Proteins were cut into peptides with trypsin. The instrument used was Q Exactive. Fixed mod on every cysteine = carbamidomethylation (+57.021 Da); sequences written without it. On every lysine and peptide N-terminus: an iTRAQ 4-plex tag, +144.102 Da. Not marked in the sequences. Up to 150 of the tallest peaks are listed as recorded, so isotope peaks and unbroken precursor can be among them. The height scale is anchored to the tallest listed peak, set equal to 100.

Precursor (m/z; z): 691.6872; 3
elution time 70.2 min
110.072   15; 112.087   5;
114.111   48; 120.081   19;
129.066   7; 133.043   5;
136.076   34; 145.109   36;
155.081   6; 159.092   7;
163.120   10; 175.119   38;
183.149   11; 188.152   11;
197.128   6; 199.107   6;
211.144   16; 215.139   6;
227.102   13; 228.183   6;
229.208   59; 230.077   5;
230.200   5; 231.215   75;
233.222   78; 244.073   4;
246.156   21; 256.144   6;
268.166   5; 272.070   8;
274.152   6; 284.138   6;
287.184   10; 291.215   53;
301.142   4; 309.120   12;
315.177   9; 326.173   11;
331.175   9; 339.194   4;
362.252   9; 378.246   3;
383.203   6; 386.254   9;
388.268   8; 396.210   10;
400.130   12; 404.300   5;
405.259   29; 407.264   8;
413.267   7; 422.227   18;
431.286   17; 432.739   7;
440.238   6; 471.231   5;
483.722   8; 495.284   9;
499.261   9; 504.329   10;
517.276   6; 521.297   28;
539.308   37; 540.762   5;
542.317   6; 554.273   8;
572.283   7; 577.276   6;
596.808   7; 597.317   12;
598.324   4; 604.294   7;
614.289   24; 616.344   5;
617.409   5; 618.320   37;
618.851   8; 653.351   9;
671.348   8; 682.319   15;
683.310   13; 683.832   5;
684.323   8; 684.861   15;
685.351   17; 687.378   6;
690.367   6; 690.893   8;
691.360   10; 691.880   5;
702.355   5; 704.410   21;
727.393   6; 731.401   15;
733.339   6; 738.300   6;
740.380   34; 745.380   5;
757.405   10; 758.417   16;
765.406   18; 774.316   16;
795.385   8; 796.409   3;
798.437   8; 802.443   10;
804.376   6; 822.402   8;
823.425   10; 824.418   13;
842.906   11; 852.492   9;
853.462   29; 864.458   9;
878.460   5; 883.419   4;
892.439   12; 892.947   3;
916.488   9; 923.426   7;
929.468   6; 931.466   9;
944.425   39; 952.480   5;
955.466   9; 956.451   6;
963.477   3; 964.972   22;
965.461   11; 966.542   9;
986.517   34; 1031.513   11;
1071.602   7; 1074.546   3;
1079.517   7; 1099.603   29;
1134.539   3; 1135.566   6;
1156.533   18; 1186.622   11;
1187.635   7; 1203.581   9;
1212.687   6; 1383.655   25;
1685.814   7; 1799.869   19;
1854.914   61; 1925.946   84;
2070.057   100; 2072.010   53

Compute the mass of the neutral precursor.
(m/z − 1.00728) × 3 = 2072.040 Da.

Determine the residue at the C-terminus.
Residue: arginine (R).

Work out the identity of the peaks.
  175.119 y1 +R
  539.308 y4 +HNI
  653.351 y5 +N
  740.380 y6 +S
  853.462 y7 +I
  966.542 y8 +L
  1186.622 y10 +GY
  823.425 y14++
  331.175 b2 +GE
  499.261 b4 +PA
  614.289 b5 +D
  774.316 b6 +C
  944.425 b8 +LG
  521.297 y4-H2O
  1854.914 y16-NH3
  110.072 imm H
  112.087 imm R-NH3
  133.043 imm C(cam)
  136.076 imm Y
  145.109 whole tag
  114.111 tag reporter
  1187.635 y10 M+1

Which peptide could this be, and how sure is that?
GEPADCLGYLISNHNIR 0.90

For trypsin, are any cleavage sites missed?
The peptide contains none.

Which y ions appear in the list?
y1, y4, y5, y6, y7, y8, y10 and y14.